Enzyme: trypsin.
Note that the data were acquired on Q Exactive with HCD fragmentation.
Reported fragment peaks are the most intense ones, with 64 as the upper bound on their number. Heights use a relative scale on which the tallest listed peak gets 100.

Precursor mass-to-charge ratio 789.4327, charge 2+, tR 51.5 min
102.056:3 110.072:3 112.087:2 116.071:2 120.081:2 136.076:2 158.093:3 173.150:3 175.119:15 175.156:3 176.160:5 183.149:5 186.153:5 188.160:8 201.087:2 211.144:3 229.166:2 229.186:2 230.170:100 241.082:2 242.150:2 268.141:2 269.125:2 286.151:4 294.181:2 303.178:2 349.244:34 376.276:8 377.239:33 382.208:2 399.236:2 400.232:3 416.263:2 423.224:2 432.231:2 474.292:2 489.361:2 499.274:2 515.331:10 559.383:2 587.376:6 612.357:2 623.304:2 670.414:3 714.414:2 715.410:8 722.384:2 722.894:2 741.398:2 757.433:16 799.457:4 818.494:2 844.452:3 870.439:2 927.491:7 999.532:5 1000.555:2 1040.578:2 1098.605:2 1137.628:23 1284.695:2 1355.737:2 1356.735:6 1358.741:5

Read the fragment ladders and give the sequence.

The precursor sits at m/z 789.4327 with charge 2+, so the neutral mass is 1576.851 Da.

y series, read from the C-terminus, beginning at water plus a proton (19.018):
y1 175.119: +156.101 = R
y2 303.178: +128.059 = Q
y3 416.263: +113.085 = L/I
y4 515.331: +99.068 = V
y6 715.410: +200.079 = possibly A + E (order not shown)
y7 844.452: +129.042 = E
The last y ion falls 733.41 short of MH+, which corresponds to residues left unassigned

With a proton (1.007) as the starting point, the b ladder from the N-terminus reads:
b1 377.239: +376.232 = F with the terminal +229.16
b2 474.292: +97.053 = P
b3 587.376: +113.084 = L/I

From b 587.376, y 844.452 and the neutral mass: 147.04 = M(+15.99)

What the steps support is [+229.1629]-FPLM[+15.9949]E(200.079 Da)VLQR; they leave the rest open. Each L may be isoleucine.

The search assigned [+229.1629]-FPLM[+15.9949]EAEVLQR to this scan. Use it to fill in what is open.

AE weighs 200.080, for the gap of 200.079.
Total: 1576.849 Da calculated, 1576.851 Da from the precursor.

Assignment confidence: 99%
Ion assignments: y1 at 175.119, y2 at 303.178, y3 at 416.263, y4 at 515.331, y6 at 715.410, y7 at 844.452, b1 at 377.239, b2 at 474.292, b3 at 587.376, y1-17 at 158.093, y2-17 at 286.151, y3-17 at 399.236, y8-64 at 927.491, y9-64 at 1040.578, y10-64 at 1137.628, b4-64 at 670.414, b5-64 at 799.457, b7-64 at 999.532, b8-64 at 1098.605, a1 at 349.244, a3 at 559.383, precursor-64^2 at 757.433, imm E at 102.056, imm R-17 at 112.087, imm F at 120.081, whole tag at 230.170